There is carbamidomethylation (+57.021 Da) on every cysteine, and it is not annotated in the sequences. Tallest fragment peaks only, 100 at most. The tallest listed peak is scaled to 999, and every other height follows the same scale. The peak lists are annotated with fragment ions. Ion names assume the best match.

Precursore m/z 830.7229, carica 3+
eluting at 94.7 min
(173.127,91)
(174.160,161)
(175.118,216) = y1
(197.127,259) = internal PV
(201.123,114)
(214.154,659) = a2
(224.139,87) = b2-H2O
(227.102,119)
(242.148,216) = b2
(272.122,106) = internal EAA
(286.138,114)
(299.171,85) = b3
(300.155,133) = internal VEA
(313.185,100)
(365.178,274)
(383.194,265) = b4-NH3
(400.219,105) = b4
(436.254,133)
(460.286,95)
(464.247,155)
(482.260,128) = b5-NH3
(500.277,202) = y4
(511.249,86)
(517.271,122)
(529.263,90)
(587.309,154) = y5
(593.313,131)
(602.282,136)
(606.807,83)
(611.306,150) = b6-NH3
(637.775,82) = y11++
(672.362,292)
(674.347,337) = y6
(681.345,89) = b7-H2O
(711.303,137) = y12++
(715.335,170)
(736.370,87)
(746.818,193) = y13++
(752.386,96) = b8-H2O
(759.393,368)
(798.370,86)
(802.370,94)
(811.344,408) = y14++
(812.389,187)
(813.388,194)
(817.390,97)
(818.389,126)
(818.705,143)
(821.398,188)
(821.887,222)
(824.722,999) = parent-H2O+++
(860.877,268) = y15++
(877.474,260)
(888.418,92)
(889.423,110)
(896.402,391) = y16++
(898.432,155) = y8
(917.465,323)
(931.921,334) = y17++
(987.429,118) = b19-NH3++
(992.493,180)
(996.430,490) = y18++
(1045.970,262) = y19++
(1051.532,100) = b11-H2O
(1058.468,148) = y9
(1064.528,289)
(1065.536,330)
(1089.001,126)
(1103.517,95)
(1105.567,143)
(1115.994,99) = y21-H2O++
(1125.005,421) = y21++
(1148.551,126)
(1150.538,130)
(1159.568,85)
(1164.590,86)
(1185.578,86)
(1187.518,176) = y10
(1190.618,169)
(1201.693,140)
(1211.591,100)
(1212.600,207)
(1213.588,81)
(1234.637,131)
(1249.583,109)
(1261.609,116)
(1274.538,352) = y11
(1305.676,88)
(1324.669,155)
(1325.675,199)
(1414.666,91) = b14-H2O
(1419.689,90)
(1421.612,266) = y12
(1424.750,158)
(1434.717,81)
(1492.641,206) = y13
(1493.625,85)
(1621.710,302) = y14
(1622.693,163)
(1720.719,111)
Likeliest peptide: QIGTVEAAVEAFSECSHSSPVER, 0.99
PTMs: only the fixed ones | Molecular formula: C104H164N30O39S | Calculated mass: 2489.1493 Da | Cleavages seen: 18 of 22 | From protein: AT hook containing transcription factor 1 (Ahctf1, A0A8C2MCJ9) | Residues: 1388-1410 | Order not shown by the fragments: Q1-I2, S16-H17, P20-E22
Apparently also in the isolation window: VTSVVFHPSQELVFSASPDATIR (3+, m/z 829.76): b2 201.123, y4 460.286, y6 672.362, y7 759.393, y9 917.465, y10 1064.528

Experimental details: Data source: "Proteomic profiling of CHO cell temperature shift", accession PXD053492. Sample origin: Cricetulus griseus. Sample details: strain: CHO-K1 (monoclonal antibody producing); material: cells; medium: SFM-II; treatment: temperature shift to 31 °C. Protease for the digest: trypsin. Mass spectrometer Orbitrap Eclipse, fragmentation HCD.